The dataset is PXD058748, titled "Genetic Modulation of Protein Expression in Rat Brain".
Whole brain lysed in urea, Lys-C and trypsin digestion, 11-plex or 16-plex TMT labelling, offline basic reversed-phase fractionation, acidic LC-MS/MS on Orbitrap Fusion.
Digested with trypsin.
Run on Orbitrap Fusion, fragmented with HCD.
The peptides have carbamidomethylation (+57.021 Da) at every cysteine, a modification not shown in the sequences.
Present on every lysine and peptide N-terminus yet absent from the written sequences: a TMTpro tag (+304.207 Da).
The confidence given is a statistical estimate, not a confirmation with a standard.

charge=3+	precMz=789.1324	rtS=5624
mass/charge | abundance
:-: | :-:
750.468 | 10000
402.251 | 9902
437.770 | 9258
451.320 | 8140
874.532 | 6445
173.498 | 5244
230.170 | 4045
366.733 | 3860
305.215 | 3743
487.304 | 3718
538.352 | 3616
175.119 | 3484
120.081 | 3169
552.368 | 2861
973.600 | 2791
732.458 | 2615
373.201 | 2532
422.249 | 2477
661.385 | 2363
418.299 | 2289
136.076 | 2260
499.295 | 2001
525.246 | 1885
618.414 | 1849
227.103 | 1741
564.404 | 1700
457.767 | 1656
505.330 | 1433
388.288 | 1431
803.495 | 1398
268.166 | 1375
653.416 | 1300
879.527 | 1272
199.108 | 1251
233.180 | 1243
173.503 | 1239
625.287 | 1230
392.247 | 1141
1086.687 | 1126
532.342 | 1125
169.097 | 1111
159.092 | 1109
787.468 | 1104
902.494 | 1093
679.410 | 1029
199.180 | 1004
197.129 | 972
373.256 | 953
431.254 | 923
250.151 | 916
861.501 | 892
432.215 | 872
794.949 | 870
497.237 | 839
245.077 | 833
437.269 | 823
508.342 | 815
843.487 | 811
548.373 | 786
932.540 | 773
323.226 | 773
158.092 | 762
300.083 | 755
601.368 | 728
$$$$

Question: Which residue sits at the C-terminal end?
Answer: K (lysine).

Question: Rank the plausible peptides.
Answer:
1. SILNAAVLIDDSVPTTK	0.99

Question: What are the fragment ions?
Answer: whole tag (305.215), y4-H2O^2+ (366.733), b1 (392.247), y1 (451.320), b2 (505.330), y2 (552.368), b3 (618.414), y3 (653.416), b4 (732.458), y4 (750.468), b5 (803.495), b6 (874.532), b7 (973.600), b8 (1086.687)

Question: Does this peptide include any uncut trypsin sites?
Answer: None.

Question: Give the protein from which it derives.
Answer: UBX domain-containing protein 2B (Ubxn2b, P0C627), residues 242 to 258.

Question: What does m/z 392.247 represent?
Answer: At m/z 392.247 the ion is b1, which denotes the first residue (S), charge 1+.